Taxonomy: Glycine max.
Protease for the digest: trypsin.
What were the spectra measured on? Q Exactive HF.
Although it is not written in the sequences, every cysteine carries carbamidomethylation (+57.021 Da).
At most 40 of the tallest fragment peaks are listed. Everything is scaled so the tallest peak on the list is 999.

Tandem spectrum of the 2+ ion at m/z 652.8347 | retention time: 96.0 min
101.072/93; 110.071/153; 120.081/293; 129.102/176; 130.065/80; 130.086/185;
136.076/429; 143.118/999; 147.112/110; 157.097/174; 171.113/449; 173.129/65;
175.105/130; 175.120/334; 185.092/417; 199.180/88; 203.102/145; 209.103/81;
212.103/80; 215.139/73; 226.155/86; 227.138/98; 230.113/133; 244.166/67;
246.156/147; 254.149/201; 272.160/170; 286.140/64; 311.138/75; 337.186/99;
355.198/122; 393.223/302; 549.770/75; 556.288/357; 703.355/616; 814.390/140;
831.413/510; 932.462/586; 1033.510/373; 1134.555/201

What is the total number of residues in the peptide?
11 residues long.

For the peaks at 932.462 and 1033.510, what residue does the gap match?
A residue mass of 101.048, that of threonine (T), matches the observed gap of 101.048.

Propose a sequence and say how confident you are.
GLTTTQFYFAR
Chance of being right: 99%
Next best: none

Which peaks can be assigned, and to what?
ion	m/z
y1	175.120
y2	246.156
y3	393.223
y4	556.288
y5	703.355
y6	831.413
y7	932.462
y8	1033.510
y9	1134.555
b2	171.113
b3	272.160
y6-NH3	814.390
b3-H2O	254.149
b4-H2O	355.198
a2	143.118
a3	244.166
internal-TT-H2O	185.092
internal-TT	203.102
internal-TQ-H2O	212.103
internal-LT	215.139
internal-TQ	230.113
internal-FY	311.138
imm Q	101.072
imm F	120.081
imm Y	136.076